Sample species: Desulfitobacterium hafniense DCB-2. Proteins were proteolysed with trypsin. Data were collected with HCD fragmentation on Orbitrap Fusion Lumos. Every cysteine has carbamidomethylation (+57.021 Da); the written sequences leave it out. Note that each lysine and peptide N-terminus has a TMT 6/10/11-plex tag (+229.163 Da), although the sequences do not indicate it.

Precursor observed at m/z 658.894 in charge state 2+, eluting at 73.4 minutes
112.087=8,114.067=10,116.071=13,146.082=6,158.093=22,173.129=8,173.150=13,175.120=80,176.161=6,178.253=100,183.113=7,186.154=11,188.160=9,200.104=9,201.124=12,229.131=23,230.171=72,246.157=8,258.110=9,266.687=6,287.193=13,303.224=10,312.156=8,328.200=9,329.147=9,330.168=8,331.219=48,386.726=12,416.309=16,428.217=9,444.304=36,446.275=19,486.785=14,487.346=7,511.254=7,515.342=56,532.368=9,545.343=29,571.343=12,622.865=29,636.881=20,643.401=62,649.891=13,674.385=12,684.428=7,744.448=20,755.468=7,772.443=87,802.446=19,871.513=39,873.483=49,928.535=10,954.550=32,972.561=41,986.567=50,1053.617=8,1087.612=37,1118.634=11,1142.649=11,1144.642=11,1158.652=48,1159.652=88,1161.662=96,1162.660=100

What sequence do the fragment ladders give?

The 2+ precursor at m/z 658.894 corresponds to a neutral mass of 1315.773 Da.

y series (read from the C-terminus; start 19.018, water plus a proton):
y1 175.120: +156.102 = R
y2 246.157: +71.037 = A
y4 446.275: +200.118 = tentatively L/I + S, or T + V, order unknown
y5 545.343: +99.068 = V
y6 674.385: +129.042 = E
y7 802.446: +128.061 = Q
y8 873.483: +71.037 = A
y9 986.567: +113.084 = L/I
MH+ exceeds the last y ion by 330.21, corresponding to T with the terminal +229.16

We read the b series from the N-terminus, starting from a proton (1.007):
b1 331.219: +330.212 = T with the terminal +229.16
b2 444.304: +113.085 = L/I
b3 515.342: +71.038 = A
b4 643.401: +128.059 = Q
b5 772.443: +129.042 = E
b6 871.513: +99.070 = V
b7 972.561: +101.048 = T
The gap from the last b ion to the whole peptide (MH+, less water) is 326.21, which corresponds to a gap (residues unknown)

Between the cleavages of b 972.561 and y 246.157, by the precursor mass: 99.07 = V

The matching sequence is TLAQEVTVAR, which has a calculated mass of 1315.766 Da. Note that the steps do not separate L from I.

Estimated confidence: 99%
Fragment matches: immonium R-NH3 at 112.087, y1-NH3 at 158.093, int. VT-CO at 173.129, y1 at 175.120, int. VT-H2O at 183.113, int. AQ at 200.104, int. VT at 201.124, y2-NH3 at 229.131, tag ion at 230.171, y2 at 246.157, int. QE at 258.110, a1 at 303.224, int. EVT-H2O at 312.156, y3-NH3 at 328.200, int. AQE at 329.147, int. EVT at 330.168, b1 at 331.219, a2 at 416.309, int. AQEV at 428.217, b2 at 444.304, y4 at 446.275, a3 at 487.346, b3 at 515.342, y5 at 545.343, b4 at 643.401, p-H2O^2 at 649.891, y6 at 674.385, a5 at 744.448, b5 at 772.443, y7 at 802.446, b6 at 871.513, y8 at 873.483, b7-H2O at 954.550, b7 at 972.561, y9 at 986.567, b8-H2O at 1053.617